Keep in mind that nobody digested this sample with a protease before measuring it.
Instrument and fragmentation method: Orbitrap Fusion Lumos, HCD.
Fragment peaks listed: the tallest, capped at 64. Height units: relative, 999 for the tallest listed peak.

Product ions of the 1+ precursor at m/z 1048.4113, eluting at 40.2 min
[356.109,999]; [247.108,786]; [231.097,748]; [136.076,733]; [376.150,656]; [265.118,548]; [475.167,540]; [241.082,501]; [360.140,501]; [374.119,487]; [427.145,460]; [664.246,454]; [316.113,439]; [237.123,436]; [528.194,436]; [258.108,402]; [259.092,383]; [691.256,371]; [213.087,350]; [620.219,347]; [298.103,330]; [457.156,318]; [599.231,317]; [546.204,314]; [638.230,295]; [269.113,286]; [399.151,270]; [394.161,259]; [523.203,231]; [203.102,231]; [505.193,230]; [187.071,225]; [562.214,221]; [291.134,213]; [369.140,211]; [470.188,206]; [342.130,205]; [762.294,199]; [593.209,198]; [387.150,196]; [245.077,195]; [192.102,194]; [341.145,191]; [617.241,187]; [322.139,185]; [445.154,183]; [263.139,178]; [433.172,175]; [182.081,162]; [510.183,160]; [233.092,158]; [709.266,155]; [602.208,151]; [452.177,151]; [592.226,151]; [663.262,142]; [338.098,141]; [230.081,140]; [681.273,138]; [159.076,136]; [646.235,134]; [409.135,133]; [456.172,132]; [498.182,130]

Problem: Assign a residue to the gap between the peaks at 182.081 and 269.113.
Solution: The distance between the peaks is 87.032, which fits the residue mass of serine (S), 87.032.

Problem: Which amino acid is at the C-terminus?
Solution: Tyrosine, symbol Y.

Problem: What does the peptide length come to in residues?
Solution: Residue count: 9.

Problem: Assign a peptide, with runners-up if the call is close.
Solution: YTEEDAASY - confident, 99%

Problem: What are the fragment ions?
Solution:
- 136.076: Imm-Y
- 182.081: y1
- 237.123: a2
- 258.108: DAA internal
- 265.118: b2
- 269.113: y2
- 298.103: EDA-H2O internal
- 316.113: EDA internal
- 322.139: y3-H2O
- 342.130: TEE-H2O internal
- 356.109: EED-H2O internal
- 360.140: TEE internal
- 374.119: EED internal
- 387.150: EDAA internal
- 394.161: b3
- 445.154: EEDA internal
- 475.167: TEED internal
- 505.193: b4-H2O
- 523.203: b4
- 620.219: b5-H2O
- 638.230: b5
- 681.273: a6
- 691.256: b6-H2O
- 709.266: b6
- 762.294: b7-H2O

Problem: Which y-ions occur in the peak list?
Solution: y1 and y2.

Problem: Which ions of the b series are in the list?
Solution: b2, b3, b4, b5 and b6.

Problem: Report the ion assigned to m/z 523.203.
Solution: Ion b4 is the peak at m/z 523.203: the first 4 residues (YTEE), charge 1+.